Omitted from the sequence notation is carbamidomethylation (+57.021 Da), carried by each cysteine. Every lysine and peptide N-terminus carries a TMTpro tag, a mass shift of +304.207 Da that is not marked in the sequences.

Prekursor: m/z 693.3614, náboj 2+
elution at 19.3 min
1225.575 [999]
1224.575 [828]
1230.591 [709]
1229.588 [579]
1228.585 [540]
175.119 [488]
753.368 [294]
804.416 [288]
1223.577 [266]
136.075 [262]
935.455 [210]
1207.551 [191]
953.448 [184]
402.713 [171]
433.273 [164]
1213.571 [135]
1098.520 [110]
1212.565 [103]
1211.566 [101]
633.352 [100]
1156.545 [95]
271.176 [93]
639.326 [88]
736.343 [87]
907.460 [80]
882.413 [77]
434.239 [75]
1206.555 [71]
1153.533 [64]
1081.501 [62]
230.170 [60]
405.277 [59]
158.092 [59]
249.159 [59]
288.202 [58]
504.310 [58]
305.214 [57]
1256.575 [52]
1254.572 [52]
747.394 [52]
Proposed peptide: QAENGMYIR
Assignment confidence: very strong
Chemical formula: C53[13C]7H97N15[15N]2O18S | Precursor error: -0.8 ppm | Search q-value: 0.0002 | Protein match: Multifunctional protein CAD (CAD, P27708) | Taxon: Homo sapiens | Precursor neutral mass: 1384.708 Da
What each peak is:
y1+	175.119
y6+	753.368
b5+	804.416
imm. Y	136.075
b6+	935.455
y8+	953.448
b1+	433.273
b7+	1098.520
b3+	633.352
y2-NH3+	271.176
y5+	639.326
y6-NH3+	736.343
a6+	907.460
y7+	882.413
y3-NH3+	434.239
b7-NH3+	1081.501
a1+	405.277
y1-NH3+	158.092
y2+	288.202
b2+	504.310
cleaved tag	305.214
b4+	747.394

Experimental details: Taxonomy: Homo sapiens. The sample: material: cells. The digest was prepared with trypsin. Fragmentation was done with HCD.